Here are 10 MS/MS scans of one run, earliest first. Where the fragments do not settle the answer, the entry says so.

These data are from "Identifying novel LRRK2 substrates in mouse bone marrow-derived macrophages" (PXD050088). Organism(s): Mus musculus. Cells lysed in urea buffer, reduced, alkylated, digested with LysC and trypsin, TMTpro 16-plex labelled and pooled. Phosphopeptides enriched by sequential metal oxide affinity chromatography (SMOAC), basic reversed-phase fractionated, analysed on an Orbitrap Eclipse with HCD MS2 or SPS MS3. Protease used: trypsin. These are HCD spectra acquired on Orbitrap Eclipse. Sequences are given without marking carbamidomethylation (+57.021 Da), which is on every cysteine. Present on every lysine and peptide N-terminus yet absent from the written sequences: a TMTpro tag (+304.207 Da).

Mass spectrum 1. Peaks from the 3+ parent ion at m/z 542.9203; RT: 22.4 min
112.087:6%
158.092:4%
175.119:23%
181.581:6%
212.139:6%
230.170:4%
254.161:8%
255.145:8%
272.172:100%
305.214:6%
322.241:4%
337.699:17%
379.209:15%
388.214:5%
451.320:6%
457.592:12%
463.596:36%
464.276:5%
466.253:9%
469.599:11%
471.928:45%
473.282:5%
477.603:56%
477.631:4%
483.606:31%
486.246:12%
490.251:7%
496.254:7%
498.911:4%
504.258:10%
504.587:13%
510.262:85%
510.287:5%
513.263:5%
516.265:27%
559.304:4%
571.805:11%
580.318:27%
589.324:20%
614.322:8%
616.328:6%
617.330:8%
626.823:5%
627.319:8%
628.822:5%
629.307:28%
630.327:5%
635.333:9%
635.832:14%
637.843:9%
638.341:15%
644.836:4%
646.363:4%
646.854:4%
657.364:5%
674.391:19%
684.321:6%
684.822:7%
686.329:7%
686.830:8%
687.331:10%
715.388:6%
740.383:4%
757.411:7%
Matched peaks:
175.119 y1 +R
272.172 y2 +P
513.263 b6^2
158.092 y1-NH3
254.161 y2-H2O
255.145 y2-NH3
504.258 y4-H3PO4
757.411 y6-H3PO4
379.209 y6-H3PO4^2
674.391 b4-H3PO4
337.699 b4-H3PO4^2
464.276 b6-H3PO4^2
629.307 b8-H3PO4^2
510.262 prec-H3PO4^3
112.087 immonium R-NH3
305.214 whole tag
Proposed sequence: SRGS[Phospho]PRYS[Phospho]PR (fair); or S[Phospho]RGSPRYS[Phospho]PR (speculative)
Localization is not certain.

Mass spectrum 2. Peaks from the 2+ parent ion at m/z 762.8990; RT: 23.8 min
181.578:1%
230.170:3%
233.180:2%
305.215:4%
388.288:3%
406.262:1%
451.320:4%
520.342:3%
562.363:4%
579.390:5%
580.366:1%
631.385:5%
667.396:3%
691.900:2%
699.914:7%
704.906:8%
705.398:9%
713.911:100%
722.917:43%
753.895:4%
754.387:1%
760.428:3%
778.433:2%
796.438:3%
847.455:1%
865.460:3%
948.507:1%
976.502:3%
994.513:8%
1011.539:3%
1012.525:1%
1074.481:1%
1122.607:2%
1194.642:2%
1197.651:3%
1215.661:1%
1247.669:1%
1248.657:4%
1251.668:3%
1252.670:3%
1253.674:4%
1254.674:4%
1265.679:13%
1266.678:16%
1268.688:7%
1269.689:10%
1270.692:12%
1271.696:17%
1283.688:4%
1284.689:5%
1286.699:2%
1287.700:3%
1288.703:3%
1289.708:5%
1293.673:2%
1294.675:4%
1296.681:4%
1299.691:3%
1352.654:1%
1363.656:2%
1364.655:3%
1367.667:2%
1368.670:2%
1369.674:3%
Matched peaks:
451.320 y1 +K
580.366 y2 +E
667.396 y3 +S
796.438 y4 +E
406.262 b1 +T
562.363 b2 +R
1074.481 b6
778.433 y4-H2O
865.460 y5-H3PO4
631.385 b3-H3PO4
760.428 b4-H3PO4
847.455 b5-H3PO4
976.502 b6-H3PO4
713.911 prec-H3PO4^2
753.895 prec-H2O^2
754.387 prec-NH3^2
305.215 whole tag
Proposed sequence: TRS[Phospho]ESEK (firm)
Mass error: -0.5 ppm
Matched intensity: 37%
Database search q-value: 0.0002

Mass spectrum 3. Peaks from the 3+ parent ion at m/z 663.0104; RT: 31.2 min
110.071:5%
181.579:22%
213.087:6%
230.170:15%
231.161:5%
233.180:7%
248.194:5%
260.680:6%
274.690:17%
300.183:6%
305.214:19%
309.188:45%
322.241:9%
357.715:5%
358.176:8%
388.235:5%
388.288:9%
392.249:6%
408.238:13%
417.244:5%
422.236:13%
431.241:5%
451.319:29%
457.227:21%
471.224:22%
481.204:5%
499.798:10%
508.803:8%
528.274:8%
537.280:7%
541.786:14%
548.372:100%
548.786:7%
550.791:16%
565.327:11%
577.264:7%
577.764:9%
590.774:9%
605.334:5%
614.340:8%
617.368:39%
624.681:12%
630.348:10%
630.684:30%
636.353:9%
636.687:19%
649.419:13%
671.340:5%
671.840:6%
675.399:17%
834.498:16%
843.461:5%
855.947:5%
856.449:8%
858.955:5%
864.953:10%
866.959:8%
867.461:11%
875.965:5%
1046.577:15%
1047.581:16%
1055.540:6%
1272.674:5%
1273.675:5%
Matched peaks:
451.319 y1 +K
548.372 y2 +P
274.690 y2^2
649.419 y3 +T
834.498 y6 +GGA
1046.577 y8 +PD
1272.674 y10 +PE
231.161 b1^2 +R
358.176 b3^2 +SS[Phospho]
471.224 b5^2 +PE
577.264 b7^2 +PD
617.368 b3-H3PO4
309.188 b3-H3PO4^2
357.715 b4-H3PO4^2
843.461 b5-H3PO4
422.236 b5-H3PO4^2
1055.540 b7-H3PO4
528.274 b7-H3PO4^2
671.340 b11-H3PO4^2
630.348 prec-H3PO4^3
213.087 int PD
305.214 whole tag
577.764 b7^2 13C
671.840 b11-H3PO4^2 13C
1047.581 y8 13C
1273.675 y10 13C
Proposed sequence: RSS[Phospho]PEPDGGATPK (fair); or RS[Phospho]SPEPDGGATPK (speculative)
Localization is not certain.

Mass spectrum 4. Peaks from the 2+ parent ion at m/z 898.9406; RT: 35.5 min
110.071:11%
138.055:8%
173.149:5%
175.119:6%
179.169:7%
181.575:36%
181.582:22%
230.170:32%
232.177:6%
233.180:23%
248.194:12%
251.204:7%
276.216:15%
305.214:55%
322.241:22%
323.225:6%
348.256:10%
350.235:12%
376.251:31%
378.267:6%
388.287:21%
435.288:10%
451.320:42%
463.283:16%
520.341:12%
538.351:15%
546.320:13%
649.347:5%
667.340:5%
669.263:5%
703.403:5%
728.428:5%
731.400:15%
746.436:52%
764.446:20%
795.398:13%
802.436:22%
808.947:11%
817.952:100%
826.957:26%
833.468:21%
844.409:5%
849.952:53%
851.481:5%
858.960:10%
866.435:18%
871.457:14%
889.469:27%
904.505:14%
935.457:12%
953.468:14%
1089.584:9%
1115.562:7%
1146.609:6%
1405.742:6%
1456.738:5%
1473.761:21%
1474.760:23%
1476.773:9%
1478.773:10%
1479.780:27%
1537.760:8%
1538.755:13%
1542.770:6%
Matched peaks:
451.320 y1 +K
844.409 y4 +PES[Phospho]
376.251 b1 +A
463.283 b2 +S
667.340 b4 +M[Oxidation]G
795.398 b5 +Q
866.435 b6 +A
953.468 b7 +S
520.341 y2-H3PO4
746.436 y4-H3PO4
833.468 y5-H3PO4
904.505 y6-H3PO4
1089.584 y8-H3PO4
546.320 b3-CH4SO
731.400 b5-CH4SO
802.436 b6-CH4SO
889.469 b7-CH4SO
935.457 b7-H2O
1115.562 b9-CH4SO
348.256 a1
435.288 a2
849.952 prec-H3PO4^2
305.214 whole tag
Proposed sequence: ASM[Oxidation]GQASPES[Phospho]K (fair); or ASM[Oxidation]GQAS[Phospho]PESK (speculative)
Localization is not certain.

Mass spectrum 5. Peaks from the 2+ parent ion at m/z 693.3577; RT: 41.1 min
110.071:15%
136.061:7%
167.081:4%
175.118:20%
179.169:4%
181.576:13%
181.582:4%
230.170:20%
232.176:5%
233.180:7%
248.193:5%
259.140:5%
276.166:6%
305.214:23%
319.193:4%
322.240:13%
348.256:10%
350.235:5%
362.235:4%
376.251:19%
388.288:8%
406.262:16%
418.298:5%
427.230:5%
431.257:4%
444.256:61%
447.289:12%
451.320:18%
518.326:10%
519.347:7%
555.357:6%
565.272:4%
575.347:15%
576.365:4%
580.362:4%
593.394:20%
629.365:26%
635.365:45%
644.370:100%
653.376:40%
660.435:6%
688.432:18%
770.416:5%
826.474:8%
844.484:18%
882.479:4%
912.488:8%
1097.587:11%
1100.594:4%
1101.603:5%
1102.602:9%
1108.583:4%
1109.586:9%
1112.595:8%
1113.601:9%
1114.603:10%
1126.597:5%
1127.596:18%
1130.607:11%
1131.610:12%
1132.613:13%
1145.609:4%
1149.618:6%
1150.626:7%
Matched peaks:
175.118 y1 +R
276.166 y2 +T
444.256 y4 +PA
376.251 b1 +A
447.289 b2 +A
518.326 b3 +A
575.347 b4 +G
688.432 b5 +I
259.140 y2-NH3
427.230 y4-NH3
770.416 y8-H3PO4
912.488 y10-H3PO4
844.484 b7-H3PO4
348.256 a1
660.435 a5
644.370 prec-H3PO4^2
305.214 whole tag
Proposed sequence: AAAGISS[Phospho]PATR (good); or AAAGIS[Phospho]SPATR (speculative)
Localization is not certain.
Mass error: -2.0 ppm
Matched intensity: 42%

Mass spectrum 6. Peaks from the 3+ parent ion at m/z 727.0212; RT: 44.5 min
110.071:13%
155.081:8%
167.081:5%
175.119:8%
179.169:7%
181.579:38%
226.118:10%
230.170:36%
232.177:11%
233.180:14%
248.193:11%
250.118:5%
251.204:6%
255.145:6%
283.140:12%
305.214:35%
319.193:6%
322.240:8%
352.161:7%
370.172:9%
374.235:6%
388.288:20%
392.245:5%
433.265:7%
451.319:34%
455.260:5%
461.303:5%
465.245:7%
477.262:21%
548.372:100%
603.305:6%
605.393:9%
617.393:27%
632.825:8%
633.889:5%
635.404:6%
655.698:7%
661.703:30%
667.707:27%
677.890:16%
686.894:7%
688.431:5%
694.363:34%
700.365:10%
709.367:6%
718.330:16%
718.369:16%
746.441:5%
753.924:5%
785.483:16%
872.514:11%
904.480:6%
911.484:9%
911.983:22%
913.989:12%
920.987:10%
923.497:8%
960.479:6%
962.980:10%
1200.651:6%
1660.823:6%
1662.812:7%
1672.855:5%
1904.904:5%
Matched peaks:
451.319 y1 +K
548.372 y2 +P
477.262 b2 +GD
617.393 y3-H3PO4
746.441 y4-H3PO4
603.305 b4-H3PO4
718.330 b5-H3PO4
694.363 prec-H3PO4^3
305.214 whole tag
Proposed sequence: GDGS[Phospho]DSKES[Phospho]PK (tentative); or GDGS[Phospho]DS[Phospho]KESPK (speculative); or GDGSDS[Phospho]KES[Phospho]PK (speculative)
Localization is not certain.

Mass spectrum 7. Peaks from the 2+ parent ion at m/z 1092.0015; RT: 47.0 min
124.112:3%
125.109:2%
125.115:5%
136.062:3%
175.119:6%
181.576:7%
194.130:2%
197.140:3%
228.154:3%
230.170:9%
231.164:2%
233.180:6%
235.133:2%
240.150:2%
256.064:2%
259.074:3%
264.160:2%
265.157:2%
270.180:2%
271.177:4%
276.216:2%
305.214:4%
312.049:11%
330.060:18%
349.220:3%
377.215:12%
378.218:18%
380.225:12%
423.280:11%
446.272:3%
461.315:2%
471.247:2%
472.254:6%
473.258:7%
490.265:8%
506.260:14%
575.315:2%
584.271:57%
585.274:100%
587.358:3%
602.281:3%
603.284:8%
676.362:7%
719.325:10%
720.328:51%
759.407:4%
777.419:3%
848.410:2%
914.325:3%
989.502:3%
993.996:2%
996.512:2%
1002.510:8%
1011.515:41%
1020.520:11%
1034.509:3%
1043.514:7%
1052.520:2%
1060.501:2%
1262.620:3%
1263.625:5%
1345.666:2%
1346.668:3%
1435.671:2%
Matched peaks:
175.119 y1 +R
446.272 y4 +ASI
575.315 y5 +E
676.362 y6 +T
461.315 b1 +R
777.419 b5
271.177 y2-NH3
587.358 b3-H2O
759.407 b5-H2O
305.214 whole tag
Proposed sequence: RGSGDT[Phospho]SISM[Oxidation]DTEASIR (tentative); or RGSGDTS[Phospho]ISM[Oxidation]DTEASIR (speculative); or RGSGDTSIS[Phospho]M[Oxidation]DTEASIR (speculative); or RGS[Phospho]GDTSISM[Oxidation]DTEASIR (speculative)
Localization is not certain.

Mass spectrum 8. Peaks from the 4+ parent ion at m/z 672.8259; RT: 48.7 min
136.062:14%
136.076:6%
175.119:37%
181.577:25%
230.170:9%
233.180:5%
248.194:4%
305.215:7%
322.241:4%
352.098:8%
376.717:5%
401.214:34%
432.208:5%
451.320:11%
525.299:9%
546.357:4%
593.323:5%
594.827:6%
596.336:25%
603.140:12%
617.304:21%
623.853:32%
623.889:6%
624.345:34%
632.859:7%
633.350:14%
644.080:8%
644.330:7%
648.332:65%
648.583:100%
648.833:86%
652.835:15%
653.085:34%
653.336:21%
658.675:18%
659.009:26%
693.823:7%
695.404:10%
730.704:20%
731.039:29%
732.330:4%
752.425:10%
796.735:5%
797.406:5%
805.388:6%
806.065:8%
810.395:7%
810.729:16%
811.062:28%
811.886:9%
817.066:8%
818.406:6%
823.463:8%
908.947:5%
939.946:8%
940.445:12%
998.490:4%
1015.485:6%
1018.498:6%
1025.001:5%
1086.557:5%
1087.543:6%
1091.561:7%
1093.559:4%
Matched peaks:
175.119 y1 +R
401.214 y3 +PE
525.299 b2 +GY
596.336 b3 +A
695.404 b4 +V
752.425 b5 +G
823.463 b6 +A
658.675 b16^3
617.304 y5-H3PO4
732.330 y6-H3PO4
693.823 y12-H3PO4^2
648.332 prec-H3PO4^4
136.076 immonium Y
305.215 whole tag
648.583 prec-H3PO4^4 13C
648.833 prec-H3PO4^4 13C2
659.009 b16^3 13C
Proposed sequence: GYAVGAQPRPSANREDFS[Phospho]PER (firm)
Mass error: -1.2 ppm
Matched intensity: 48%

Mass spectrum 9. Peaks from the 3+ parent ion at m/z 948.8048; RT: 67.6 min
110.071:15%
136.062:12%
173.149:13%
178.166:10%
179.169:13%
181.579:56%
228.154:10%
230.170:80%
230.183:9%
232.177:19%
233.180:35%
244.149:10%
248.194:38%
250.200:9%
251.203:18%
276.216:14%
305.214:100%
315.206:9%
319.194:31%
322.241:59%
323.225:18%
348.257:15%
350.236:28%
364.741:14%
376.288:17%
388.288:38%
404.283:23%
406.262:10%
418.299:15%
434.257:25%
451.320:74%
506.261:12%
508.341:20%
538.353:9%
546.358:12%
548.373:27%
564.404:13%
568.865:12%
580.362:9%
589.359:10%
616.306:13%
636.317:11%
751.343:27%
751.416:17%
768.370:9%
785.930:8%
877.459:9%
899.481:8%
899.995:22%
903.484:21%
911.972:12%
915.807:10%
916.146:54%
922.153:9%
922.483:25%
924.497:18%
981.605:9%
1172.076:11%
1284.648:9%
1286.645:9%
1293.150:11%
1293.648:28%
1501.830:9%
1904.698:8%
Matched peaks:
451.320 y1 +K
508.341 y2 +G
319.194 y3^2 +E
924.497 y6 +GET
404.283 b1 +V
589.359 b3 +GQ
903.484 b6 +AQD
1501.830 b11
751.416 b11^2
922.483 y14-H3PO4^2
1172.076 y19-H3PO4^2
785.930 b12-H3PO4^2
911.972 b14-H3PO4^2
376.288 a1
916.146 prec-H3PO4^3
110.071 immonium H
305.214 whole tag
Proposed sequence: VGQAQDILRTDS[Phospho]HDGETEGK (good)
Mass error: -0.8 ppm
Matched intensity: 35%
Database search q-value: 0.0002

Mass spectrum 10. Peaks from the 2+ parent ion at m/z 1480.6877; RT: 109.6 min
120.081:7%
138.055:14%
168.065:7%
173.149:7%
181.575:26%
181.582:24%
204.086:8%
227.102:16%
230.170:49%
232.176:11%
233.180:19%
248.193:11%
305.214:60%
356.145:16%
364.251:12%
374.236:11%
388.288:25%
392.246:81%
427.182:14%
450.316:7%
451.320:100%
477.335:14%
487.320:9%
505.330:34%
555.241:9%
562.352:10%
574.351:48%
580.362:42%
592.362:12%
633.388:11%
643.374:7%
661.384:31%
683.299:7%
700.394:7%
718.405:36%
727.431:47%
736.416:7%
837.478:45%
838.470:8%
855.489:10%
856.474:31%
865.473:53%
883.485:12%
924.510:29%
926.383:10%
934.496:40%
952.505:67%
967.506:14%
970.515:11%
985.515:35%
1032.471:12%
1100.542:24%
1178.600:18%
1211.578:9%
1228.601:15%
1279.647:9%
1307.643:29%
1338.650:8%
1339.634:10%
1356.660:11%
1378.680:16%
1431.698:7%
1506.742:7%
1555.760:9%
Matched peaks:
451.320 y1 +K
580.362 y2 +E
727.431 y3 +F
856.474 y4 +E
985.515 y5 +E
1100.542 y6 +D
1228.601 y7 +Q
1356.660 y8 +Q
1555.760 y10 +AQ
392.246 b1 +S
505.330 b2 +L
592.362 b3 +S
736.416 b5 +SG
883.485 b6 +F
562.352 y2-H2O
838.470 y4-H2O
967.506 y5-H2O
1211.578 y7-NH3
1338.650 y8-H2O
1339.634 y8-NH3
487.320 b2-H2O
574.351 b3-H2O
661.384 b4-H2O
718.405 b5-H2O
865.473 b6-H2O
952.505 b7-H3PO4
1032.471 b7-H2O
1178.600 b9-H3PO4
1307.643 b10-H3PO4
1378.680 b11-H3PO4
1506.742 b12-H3PO4
364.251 a1
477.335 a2
855.489 a6
1431.698 prec-H3PO4^2
227.102 int PE
356.145 int PEE
427.182 int PEEA
555.241 int PEEAQ
683.299 int PEEAQQ
120.081 immonium F
305.214 whole tag
Proposed sequence: SLSSGFS[Phospho]PEEAQQQDEEFEK (good)
Mass error: -0.4 ppm
Matched intensity: 72%
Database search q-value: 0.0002